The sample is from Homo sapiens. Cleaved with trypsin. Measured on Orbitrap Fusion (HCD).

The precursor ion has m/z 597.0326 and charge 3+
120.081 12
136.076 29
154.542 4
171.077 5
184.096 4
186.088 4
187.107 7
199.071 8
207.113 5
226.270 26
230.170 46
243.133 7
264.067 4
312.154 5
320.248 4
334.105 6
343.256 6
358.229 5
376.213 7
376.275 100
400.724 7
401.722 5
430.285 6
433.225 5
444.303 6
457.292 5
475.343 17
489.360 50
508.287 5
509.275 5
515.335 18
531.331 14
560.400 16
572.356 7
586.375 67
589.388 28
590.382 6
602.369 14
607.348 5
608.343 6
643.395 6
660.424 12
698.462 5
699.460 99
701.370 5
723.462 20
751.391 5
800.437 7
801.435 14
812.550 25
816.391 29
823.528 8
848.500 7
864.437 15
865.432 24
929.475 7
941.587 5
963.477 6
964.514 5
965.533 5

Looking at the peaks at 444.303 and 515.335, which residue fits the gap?
That is a gap of 71.032, so it matches alanine (A) (residue mass 71.037).

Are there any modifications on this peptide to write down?
The answer is yes: a TMT 6/10/11-plex tag on the N-terminus and a TMT 6/10/11-plex tag on K13.

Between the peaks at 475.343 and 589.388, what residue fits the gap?
Taking the difference yields 114.045, in agreement with asparagine (N), residue mass 114.043.

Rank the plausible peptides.
[+229.1629]-LTAALLESTANVK[+229.1629]
Reliability: 99%

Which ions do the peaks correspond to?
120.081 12 ?
136.076 29 ?
154.542 4 ?
171.077 5 ?
184.096 4 ?
186.088 4 int AN
187.107 7 ?
199.071 8 ?
207.113 5 ?
226.270 26 ?
230.170 46 whole tag
243.133 7 int LE
264.067 4 ?
312.154 5 ?
320.248 4 ?
334.105 6 ?
343.256 6 b1
358.229 5 ?
376.213 7 ?
376.275 100 y1
400.724 7 ?
401.722 5 ?
430.285 6 ?
433.225 5 ?
444.303 6 b2
457.292 5 ?
475.343 17 y2
489.360 50 ?
508.287 5 ?
509.275 5 ?
515.335 18 b3
531.331 14 ?
560.400 16 ?
572.356 7 y3-17
586.375 67 b4
589.388 28 y3
590.382 6 ?
602.369 14 y9^2+
607.348 5 ?
608.343 6 ?
643.395 6 y4-17
660.424 12 y4
698.462 5 ?
699.460 99 b5
701.370 5 ?
723.462 20 ?
751.391 5 ?
800.437 7 ?
801.435 14 ?
812.550 25 b6
816.391 29 ?
823.528 8 ?
848.500 7 y6
864.437 15 ?
865.432 24 ?
929.475 7 ?
941.587 5 b7
963.477 6 ?
964.514 5 ?
965.533 5 ?

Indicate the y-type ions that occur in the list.
y1, y2, y3, y4, y6 and y9.

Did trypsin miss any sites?
Missed sites: 0.

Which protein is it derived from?
Homer protein homolog 1 (HOMER1, Q86YM7), residues 197 to 209.

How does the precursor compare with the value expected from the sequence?
The calculated value is m/z 597.0327, and the resulting error is -0.2 ppm.